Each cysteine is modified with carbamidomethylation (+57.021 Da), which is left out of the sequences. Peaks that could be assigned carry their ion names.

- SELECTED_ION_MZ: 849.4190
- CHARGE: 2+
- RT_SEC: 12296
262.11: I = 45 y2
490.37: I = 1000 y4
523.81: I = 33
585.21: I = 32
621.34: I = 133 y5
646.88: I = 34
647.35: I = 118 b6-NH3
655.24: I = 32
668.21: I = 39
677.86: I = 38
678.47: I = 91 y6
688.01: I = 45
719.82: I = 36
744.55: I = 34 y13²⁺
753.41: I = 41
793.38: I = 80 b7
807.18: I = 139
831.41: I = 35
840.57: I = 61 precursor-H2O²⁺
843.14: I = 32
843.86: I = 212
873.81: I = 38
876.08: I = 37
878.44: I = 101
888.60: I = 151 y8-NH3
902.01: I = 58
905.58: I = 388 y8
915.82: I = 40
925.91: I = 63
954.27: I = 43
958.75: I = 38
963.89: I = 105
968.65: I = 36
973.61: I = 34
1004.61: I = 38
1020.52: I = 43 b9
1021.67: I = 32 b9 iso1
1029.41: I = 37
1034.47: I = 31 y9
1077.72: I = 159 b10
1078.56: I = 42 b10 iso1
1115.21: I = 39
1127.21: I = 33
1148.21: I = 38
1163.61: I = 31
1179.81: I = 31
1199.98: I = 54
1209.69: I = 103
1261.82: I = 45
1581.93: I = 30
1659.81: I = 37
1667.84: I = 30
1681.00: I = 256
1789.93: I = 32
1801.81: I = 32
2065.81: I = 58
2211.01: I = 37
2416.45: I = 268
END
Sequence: [Gln->pyro-Glu]-QVNILLENLGMPMSR (prob. 99%)
Modifications: cyclisation to pyroglutamate on the N-terminus
Chemical formula: C73H124N20O22S2
Intensity explained: 48%
Protein match: Acetyl-CoA decarbonylase/synthase complex, subunit delta (cdhD, A0A975B9A4)
Position in protein: 190-204
Neutral mass: 1696.823 Da
Residues whose order the peaks leave open: Q1-V2, N3-L6, N8-L9, P12-M13, S14-R15

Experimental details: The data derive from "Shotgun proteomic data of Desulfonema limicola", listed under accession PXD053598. The analysed material came from Desulfonema limicola str. Jadebusen. Proteolytic enzyme: trypsin. Mass spectrometer used: Bruker Daltonics amaZon series. The fragment scans are low resolution (about ±0.5 m/z).